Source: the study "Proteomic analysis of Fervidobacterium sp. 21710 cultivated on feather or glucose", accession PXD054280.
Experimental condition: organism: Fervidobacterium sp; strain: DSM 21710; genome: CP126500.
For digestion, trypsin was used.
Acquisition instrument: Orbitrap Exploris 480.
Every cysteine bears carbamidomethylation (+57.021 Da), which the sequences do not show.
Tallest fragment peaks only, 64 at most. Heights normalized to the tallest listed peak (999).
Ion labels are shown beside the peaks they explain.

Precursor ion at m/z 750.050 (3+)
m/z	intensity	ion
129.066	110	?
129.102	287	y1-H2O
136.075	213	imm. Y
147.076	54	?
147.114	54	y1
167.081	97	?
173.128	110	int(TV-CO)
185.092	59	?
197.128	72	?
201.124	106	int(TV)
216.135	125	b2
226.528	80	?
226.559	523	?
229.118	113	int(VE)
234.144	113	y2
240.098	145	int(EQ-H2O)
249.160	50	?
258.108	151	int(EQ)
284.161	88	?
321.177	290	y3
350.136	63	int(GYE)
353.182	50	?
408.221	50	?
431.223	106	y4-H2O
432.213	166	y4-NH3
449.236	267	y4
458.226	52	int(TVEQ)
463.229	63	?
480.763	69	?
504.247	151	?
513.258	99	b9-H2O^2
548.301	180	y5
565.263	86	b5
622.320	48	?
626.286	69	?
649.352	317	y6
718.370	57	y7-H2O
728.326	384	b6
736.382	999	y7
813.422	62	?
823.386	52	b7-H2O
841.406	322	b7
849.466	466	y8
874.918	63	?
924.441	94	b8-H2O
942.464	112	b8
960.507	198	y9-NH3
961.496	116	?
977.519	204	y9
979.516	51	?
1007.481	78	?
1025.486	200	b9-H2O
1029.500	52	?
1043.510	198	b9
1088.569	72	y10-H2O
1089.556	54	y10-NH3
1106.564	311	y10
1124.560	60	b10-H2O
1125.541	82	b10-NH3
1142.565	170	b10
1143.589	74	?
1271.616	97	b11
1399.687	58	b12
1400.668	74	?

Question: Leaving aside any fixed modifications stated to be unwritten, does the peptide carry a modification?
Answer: No modification to report.

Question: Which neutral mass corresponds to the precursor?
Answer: 2247.128 Da, i.e. (m/z − 1.00728) × 3.

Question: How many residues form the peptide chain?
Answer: The peptide has 20 residues.

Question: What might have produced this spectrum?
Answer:
#1 SKGYEYITTVEQLSTVQSSK: 0.99

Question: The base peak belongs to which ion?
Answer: It is y7 at m/z 736.382: the last 7 residues (STVQSSK), charge 1+.

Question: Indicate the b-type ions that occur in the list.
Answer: b2, b5, b6, b7, b8, b9, b10, b11 and b12.